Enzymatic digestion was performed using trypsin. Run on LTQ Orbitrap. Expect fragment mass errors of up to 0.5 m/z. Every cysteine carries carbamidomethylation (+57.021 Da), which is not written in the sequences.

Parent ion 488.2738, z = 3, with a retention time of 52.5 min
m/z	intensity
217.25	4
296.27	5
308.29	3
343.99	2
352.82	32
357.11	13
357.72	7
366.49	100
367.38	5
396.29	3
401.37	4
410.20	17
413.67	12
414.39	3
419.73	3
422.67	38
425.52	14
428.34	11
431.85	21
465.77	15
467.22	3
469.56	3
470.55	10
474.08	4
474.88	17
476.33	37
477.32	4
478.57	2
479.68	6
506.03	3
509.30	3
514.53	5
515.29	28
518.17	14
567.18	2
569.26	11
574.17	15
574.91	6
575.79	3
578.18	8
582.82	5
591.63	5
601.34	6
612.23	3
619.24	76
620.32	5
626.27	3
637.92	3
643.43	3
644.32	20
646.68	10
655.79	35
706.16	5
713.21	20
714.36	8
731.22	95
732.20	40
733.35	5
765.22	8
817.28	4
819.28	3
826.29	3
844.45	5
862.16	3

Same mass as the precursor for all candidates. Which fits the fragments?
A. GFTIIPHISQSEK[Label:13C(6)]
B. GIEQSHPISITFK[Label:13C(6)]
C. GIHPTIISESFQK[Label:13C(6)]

C; GIHPTIISESFQK[Label:13C(6)]. Per candidate, the matched b and y ions number 3 for A, 14 for B and 19 for C.

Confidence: confident
Peak identities: 357.11 is y6-H2O++ | 366.49 is y6++ or b7++ | 410.20 is b8++ or y3-H2O+ | 413.67 is y7-H2O++ | 422.67 is y7++ | 428.34 is y3+ | 431.85 is y11+++ | 465.77 is b9-H2O++ | 474.88 is b9++ | 515.29 is y4+ | 518.17 is b10++ | 569.26 is y10-H2O++ | 578.18 is y10++ | 619.24 is b6+ | 620.32 is b6+ M+1 | 626.27 is y5-H2O+ | 644.32 is y5+ | 646.68 is y11++ or b12-H2O++ | 655.79 is b12++ | 731.22 is y6+ | 732.20 is y6+ M+1 | 819.28 is b8+ | 844.45 is y7+